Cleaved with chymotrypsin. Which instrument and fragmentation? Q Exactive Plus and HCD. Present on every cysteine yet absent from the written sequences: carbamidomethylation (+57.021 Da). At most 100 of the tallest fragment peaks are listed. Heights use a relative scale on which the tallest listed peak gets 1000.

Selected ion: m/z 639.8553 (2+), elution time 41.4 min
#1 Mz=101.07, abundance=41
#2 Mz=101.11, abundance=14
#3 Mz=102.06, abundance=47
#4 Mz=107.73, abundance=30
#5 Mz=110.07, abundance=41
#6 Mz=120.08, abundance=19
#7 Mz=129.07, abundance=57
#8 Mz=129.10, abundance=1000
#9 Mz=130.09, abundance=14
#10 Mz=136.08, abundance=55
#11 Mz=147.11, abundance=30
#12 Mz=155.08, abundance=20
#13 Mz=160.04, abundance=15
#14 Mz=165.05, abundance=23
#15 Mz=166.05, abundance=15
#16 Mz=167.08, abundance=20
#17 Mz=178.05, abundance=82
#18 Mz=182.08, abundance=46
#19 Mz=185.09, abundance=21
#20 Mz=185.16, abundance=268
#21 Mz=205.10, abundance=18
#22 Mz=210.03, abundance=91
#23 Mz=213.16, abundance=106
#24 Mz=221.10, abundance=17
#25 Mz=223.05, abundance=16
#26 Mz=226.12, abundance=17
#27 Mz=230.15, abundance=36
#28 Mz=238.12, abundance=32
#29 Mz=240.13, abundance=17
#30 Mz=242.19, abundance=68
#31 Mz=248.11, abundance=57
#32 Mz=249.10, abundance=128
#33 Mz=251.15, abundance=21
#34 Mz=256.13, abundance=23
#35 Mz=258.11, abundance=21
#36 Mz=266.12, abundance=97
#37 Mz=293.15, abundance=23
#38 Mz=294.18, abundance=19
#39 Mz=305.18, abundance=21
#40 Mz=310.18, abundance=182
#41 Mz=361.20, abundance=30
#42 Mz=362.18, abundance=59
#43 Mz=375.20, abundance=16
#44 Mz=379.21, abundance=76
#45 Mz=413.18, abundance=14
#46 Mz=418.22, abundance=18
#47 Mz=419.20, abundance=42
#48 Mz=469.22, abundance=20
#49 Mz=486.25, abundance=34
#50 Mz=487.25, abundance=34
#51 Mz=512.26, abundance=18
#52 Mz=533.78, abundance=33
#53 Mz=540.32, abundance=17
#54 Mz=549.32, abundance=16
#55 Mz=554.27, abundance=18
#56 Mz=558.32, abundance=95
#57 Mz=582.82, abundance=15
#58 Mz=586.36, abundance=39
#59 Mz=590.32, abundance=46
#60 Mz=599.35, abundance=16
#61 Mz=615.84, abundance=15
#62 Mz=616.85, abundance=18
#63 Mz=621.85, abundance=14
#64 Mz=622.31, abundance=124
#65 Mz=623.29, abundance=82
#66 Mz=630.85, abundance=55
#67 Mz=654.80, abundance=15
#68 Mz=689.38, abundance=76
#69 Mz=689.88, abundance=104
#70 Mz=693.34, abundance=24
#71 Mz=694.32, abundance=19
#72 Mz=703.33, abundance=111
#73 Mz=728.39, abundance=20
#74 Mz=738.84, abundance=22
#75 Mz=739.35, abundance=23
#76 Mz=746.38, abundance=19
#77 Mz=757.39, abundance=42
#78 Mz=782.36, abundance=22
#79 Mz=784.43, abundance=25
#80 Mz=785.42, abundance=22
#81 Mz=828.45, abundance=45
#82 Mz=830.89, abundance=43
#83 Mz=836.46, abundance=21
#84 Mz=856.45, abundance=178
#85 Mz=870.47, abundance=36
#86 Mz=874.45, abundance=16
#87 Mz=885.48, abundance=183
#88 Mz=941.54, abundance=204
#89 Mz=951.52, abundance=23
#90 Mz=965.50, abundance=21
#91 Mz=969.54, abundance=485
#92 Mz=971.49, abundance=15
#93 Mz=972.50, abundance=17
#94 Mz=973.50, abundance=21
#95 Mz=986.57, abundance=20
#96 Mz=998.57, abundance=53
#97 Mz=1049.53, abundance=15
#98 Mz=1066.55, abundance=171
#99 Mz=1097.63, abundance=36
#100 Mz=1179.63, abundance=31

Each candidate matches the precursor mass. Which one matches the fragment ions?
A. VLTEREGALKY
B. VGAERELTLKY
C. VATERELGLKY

Answer: A
b and y ions matched: 16 for A, 8 for B and 8 for C.

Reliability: high, 99%
Interpreted peaks: 182.08: y1, 310.18: y2, 836.46: y7, 965.50: y8, 1066.55: y9, 533.78: y9²⁺, 1179.63: y10, 590.32: y10²⁺, 213.16: b2, 599.35: b5, 728.39: b6, 785.42: b7, 856.45: b8, 969.54: b9, 1097.63: b10, 549.32: b10²⁺, 293.15: y2-NH3, 1049.53: y9-NH3, 951.52: b9-H2O, 540.32: b10-H2O²⁺, 185.16: a2, 828.45: a8, 941.54: a9, 630.85: prec-H2O²⁺, 258.11: int. EGA, 101.11: imm K, 102.06: imm E, 136.08: imm Y